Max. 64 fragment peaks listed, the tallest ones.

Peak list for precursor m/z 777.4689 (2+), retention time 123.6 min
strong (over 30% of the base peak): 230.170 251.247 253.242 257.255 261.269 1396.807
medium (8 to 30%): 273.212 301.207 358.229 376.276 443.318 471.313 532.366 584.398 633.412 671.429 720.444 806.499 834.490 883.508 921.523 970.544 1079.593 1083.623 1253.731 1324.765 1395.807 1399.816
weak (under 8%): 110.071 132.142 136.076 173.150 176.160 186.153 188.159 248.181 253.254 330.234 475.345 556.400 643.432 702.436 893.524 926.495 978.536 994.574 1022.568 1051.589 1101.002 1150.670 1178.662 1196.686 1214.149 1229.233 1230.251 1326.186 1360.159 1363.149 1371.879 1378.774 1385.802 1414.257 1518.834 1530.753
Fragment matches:
  376.276 y1 +K[TMT6plex]
  475.345 y2 +V
  532.366 y3 +G
  633.412 y4 +T
  720.444 y5 +S
  883.508 y6 +Y
  970.544 y7 +S
  1083.623 y8 +L
  1253.731 y10 +GI
  301.207 b1 +[TMT6plex]-A
  358.229 b2 +G
  471.313 b3 +I
  584.398 b4 +L
  671.429 b5 +S
  834.490 b6 +Y
  921.523 b7 +S
  1022.568 b8 +T
  1079.593 b9 +G
  1178.662 b10 +V
  702.436 y5-H2O
  273.212 a1
  330.234 a2
  443.318 a3
  556.400 a4
  643.432 a5
  806.499 a6
  893.524 a7
  994.574 a8
  1150.670 a10
  136.076 Imm-Y
  230.170 tag ion
Proposed peptide: [TMT6plex]-AGILSYSTGVK[TMT6plex]
How sure: secure
Modified residues: a TMT 6/10/11-plex tag on the N-terminus and a TMT 6/10/11-plex tag on K11 | Molecular formula: C65[13C]8H122N14[15N]2O20 | Calculated mass: 1552.9230 Da | Bond coverage: 10 of 10 | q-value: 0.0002 | From protein: Collagen, type VI, alpha (MGAL_10B022863, A0A8B6H779) | Precursor neutral mass: 1552.923 Da | Stretches of unproven order: none

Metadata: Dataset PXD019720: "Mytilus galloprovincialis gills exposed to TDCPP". Taxonomy: Mytilus galloprovincialis. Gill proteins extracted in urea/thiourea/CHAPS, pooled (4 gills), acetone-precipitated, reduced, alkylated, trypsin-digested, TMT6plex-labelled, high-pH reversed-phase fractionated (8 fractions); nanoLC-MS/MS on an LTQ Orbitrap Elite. Sample details: run type: fraction series; material: gills; mixed conditions: control, solvent control (acetone) and TDCPP 10 µg/L at 7 and 28 days; extract: high pH reversed-phase peptide fraction; fraction: fraction 7. Digested with trypsin. Instrument for these spectra: LTQ Orbitrap Elite.